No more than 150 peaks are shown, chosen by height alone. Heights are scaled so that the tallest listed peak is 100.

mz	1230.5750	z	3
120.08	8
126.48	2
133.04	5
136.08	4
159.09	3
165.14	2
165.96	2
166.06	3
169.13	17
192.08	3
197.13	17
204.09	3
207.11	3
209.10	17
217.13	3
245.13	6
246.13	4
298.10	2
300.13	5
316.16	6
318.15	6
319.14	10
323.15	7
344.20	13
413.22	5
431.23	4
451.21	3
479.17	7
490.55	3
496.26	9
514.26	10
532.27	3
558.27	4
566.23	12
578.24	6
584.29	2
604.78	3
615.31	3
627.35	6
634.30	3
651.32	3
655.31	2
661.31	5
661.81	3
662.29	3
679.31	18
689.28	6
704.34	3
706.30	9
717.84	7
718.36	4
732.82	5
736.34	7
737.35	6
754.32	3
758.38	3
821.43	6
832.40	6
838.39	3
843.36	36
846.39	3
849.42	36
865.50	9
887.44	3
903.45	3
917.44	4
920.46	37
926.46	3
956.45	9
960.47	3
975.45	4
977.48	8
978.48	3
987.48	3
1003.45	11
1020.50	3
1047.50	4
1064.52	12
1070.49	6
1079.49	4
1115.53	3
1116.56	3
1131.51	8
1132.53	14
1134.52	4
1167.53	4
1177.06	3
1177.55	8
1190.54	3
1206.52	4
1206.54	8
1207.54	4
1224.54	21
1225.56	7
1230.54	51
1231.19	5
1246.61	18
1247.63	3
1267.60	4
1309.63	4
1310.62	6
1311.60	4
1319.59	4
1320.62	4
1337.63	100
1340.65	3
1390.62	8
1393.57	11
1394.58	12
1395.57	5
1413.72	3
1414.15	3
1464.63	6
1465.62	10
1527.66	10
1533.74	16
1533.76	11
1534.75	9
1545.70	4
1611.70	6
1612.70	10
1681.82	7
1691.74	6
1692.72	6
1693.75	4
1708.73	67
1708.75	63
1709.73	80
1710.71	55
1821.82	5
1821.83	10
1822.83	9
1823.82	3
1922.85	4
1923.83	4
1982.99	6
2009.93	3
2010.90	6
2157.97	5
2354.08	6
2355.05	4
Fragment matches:
  120.08 imm. F
  133.04 imm. C(cam)
  136.08 imm. Y
  169.13 internal PV-28
  197.13 internal PV
  209.10 b_2
  217.13 internal PF-28
  245.13 internal PF
  298.10 internal C(cam)H
  316.16 internal PFA
  319.14 y_2
  323.15 b_3
  344.20 internal PVF
  431.23 internal PVFS
  451.21 b_4
  479.17 y_3
  566.23 b_5
  578.24 y_4
  651.32 a_6
  661.31 b_6-18
  662.29 b_6-17
  679.31 b_6
  689.28 y_5-17
  706.30 y_5
  717.84 b_14^2
  732.82 y_11^2
  736.34 b_7
  758.38 b_15-18^2
  821.43 a_8
  832.40 b_8-17
  843.36 y_6
  849.42 b_8
  903.45 b_9-17
  920.46 b_9
  926.46 b_18-17^2
  956.45 y_7
  977.48 b_10
  1047.50 b_11-17
  1064.52 b_11
  1070.49 y_8
  1177.06 y_19^2
  1206.54 b_12-18
  1207.54 b_12-18+i
  1224.54 b_12
  1310.62 b_24^2
  1319.59 b_13-18
  1320.62 b_13-17
  1337.63 b_13
  1393.57 y_10
  1464.63 y_11
  1533.74 b_15
  1534.75 b_15+i
  1611.70 y_12
  1612.70 y_12+i
  1691.74 y_13-17
  1708.73 y_13
  1709.73 y_13+i
  1821.82 y_14
  1822.83 y_14+i
  1823.82 y_14+2i
  1922.85 y_15
  2009.93 y_16
First choice: AHNQDLGLAGSC(cam)LPVFSTLPFAYC(cam)NIHQVC(cam)HY
Confidence: 99%
Formula: C164H241N45O47S3
Bond coverage: 28 of 31
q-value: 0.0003
Source protein: Collagen alpha-4(IV) chain (COL4A4, P53420)
Protein positions: 1502-1533
Termini: one end was not made by the enzyme
Residues whose order the peaks leave open: A1-H2, Y23-C24, H31-Y32

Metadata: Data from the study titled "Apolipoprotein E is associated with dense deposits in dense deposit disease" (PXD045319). Sample organism: Homo sapiens. The study compares the glomerular proteome of two forms of C3 glomerulopathy, dense deposit disease and C3 glomerulonephritis, to explain why deposits appear dense only in dense deposit disease. Glomeruli were laser-microdissected from kidney biopsies of patient cases and controls and analysed by label-free LC-MS/MS. Conditions of this sample: material: laser-microdissected glomeruli (FFPE kidney biopsy). The proteins had been digested by trypsin.